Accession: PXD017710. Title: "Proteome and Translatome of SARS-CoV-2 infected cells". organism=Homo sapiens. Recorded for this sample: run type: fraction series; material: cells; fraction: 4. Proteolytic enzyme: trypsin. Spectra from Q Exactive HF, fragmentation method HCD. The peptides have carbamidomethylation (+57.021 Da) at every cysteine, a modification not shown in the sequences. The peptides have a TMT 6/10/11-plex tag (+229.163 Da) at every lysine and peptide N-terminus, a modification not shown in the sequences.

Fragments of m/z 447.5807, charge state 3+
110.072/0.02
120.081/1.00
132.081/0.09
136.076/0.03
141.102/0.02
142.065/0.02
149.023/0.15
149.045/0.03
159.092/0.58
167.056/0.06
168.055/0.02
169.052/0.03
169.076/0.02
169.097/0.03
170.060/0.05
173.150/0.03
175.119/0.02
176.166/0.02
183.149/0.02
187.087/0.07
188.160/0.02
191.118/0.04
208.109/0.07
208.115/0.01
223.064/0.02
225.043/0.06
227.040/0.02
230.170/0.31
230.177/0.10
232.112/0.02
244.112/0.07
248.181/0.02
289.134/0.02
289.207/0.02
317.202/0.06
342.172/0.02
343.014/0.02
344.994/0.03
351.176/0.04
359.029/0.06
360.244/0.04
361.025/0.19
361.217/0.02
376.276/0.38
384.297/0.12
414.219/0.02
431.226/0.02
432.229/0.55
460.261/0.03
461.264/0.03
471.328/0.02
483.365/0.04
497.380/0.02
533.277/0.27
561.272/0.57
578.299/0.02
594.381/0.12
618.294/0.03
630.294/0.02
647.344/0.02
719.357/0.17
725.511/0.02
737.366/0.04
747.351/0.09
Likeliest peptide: SDEWFAK
Confidence in the match: more likely than not, 80%
Measured neutral mass: 1339.720 Da
Assigned peaks: 376.276 = y_1 +K | 594.381 = y_3 +FA | 317.202 = b_1 +S | 432.229 = b_2 +D | 561.272 = b_3 +E | 747.351 = b_4 +W | 414.219 = b_2-H2O | 289.207 = a_1 | 533.277 = a_3 | 719.357 = a_4 | 120.081 = imm F | 159.092 = imm W | 230.170 = cleaved tag